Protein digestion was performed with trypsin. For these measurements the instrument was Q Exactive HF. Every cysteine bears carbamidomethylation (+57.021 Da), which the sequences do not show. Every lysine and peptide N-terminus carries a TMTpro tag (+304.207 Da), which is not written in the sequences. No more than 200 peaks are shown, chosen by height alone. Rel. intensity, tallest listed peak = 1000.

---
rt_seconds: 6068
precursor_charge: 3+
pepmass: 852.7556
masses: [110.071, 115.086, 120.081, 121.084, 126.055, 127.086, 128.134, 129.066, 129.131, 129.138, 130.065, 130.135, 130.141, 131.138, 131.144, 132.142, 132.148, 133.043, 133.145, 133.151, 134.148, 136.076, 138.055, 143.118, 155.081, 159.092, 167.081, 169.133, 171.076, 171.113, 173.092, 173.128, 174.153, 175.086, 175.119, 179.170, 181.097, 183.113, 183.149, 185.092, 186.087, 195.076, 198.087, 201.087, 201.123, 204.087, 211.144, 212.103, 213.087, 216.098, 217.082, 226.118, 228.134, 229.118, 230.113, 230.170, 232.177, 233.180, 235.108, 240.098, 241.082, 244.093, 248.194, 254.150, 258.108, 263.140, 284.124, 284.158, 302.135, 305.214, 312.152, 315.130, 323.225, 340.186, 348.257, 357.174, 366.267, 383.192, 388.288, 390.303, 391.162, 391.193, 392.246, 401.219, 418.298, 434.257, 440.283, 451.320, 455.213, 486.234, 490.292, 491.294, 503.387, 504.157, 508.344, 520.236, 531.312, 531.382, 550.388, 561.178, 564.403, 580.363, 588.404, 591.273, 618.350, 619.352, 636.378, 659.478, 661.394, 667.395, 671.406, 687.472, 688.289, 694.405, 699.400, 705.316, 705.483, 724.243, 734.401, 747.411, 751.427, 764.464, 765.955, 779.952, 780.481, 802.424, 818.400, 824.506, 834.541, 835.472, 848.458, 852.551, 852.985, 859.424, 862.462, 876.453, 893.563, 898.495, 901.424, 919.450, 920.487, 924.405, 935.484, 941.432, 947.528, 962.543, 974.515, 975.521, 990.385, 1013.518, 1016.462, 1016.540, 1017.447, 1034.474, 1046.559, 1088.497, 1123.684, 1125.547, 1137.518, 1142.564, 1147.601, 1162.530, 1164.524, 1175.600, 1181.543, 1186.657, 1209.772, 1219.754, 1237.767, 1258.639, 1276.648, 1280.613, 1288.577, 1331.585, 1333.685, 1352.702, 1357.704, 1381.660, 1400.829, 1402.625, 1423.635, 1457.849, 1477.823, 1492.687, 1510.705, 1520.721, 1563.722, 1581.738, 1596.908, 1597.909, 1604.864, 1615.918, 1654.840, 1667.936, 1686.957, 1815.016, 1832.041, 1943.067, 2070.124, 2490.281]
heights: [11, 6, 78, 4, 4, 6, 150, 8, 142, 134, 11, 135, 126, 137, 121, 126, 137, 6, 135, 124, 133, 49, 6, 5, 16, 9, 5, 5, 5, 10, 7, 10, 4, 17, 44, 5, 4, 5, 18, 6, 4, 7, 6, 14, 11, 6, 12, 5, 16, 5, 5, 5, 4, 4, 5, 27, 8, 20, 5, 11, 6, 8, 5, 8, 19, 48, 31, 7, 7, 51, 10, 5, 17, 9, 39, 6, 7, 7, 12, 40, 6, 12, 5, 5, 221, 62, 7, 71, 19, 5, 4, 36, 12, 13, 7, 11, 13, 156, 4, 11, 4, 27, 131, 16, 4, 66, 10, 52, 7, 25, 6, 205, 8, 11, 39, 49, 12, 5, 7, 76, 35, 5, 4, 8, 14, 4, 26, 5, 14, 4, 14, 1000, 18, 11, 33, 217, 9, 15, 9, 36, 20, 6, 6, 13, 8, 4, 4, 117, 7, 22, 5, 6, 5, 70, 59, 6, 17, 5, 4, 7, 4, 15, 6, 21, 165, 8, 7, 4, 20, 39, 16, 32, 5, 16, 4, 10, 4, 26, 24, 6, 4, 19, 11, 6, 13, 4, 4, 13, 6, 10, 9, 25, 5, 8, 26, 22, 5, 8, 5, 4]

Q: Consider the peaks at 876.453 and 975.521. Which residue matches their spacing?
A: The gap comes to 99.068. The residue that fits is valine (V), residue mass 99.068.

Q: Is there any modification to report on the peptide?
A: No, nothing to report.

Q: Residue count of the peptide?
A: A total of 19 residues.

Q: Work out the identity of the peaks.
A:
175.119: y1
391.193: y3
520.236: y4
591.273: y5
705.316: y6
818.400: y7
919.450: y8
1034.474: y9
1181.543: y10
1280.613: y11
1381.660: y12
1510.705: y13
1581.738: y14
491.294: b1
619.352: b2
747.411: b3
876.453: b4
975.521: b5
1046.559: b6
1175.600: b7
1276.648: b8
688.289: y6-NH3
1016.462: y9-H2O
1017.447: y9-NH3
1164.524: y10-NH3
1492.687: y13-H2O
1563.722: y14-H2O
859.424: b4-NH3
1258.639: b8-H2O
1357.704: b9-H2O
848.458: a4
947.528: a5
1147.601: a7
284.124: internal-AET-H2O
302.135: internal-AET
315.130: internal-NAE
357.174: internal-QEV
120.081: F immonium
159.092: W immonium
305.214: tag ion
128.134: reporter ion
129.131: reporter ion
129.138: reporter ion
130.135: reporter ion
130.141: reporter ion
131.138: reporter ion
131.144: reporter ion
132.142: reporter ion
132.148: reporter ion
133.145: reporter ion
133.151: reporter ion
134.148: reporter ion
121.084: F immonium iso1

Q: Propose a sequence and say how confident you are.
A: WQQEVAETVFDTINAETDR (very high)

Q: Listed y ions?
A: y1, y3, y4, y5, y6, y7, y8, y9, y10, y11, y12, y13 and y14.